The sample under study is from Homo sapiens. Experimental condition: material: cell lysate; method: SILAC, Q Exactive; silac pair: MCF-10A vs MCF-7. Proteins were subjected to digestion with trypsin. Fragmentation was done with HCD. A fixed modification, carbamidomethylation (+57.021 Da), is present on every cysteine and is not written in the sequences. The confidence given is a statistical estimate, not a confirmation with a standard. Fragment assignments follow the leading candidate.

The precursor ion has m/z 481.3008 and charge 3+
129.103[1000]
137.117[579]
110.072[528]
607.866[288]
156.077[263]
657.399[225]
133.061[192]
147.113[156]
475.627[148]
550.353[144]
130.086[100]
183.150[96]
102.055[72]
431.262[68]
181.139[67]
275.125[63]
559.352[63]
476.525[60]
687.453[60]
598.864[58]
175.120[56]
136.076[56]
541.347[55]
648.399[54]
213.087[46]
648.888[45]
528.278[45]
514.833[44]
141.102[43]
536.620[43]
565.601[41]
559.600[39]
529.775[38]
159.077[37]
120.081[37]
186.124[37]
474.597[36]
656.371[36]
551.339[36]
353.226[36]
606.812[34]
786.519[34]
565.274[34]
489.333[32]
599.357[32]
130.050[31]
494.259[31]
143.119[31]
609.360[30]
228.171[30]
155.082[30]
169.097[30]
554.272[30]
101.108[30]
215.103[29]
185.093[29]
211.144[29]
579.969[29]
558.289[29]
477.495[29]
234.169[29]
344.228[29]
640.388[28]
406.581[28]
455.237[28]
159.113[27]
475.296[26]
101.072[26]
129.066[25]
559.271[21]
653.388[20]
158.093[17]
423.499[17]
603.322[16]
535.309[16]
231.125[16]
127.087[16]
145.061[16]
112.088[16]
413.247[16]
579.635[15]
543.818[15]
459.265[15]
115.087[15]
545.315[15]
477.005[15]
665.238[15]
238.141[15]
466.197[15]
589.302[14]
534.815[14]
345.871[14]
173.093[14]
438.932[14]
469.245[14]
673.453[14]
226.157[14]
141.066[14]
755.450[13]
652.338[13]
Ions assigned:
101.108 a1
129.103 y1-H2O
130.086 y1-NH3
147.113 y1
211.144 b2-NH3
228.171 b2
344.228 y6(2+)
431.262 y4
475.296 p-H2O(3+)
475.627 p-NH3(3+)
514.833 y10(2+)
528.278 b6
550.353 y11(2+)
559.352 y5
598.864 y12-H2O(2+)
599.357 y12-NH3(2+)
607.866 y12(2+)
648.399 b13(2+)
648.888 y13-NH3(2+)
656.371 b7
657.399 y13(2+)
687.453 y6
755.450 b8
786.519 y7
Interpretation: KVDAGGKVKKGNLK, confident, 99%
Modifications: none
Elemental formula: C63H116N20O18
Calculated monoisotopic mass: 1440.8776 Da
Share of listed intensity explained: 43%
Bond coverage: 10 of 13
Precursor neutral mass: 1440.881 Da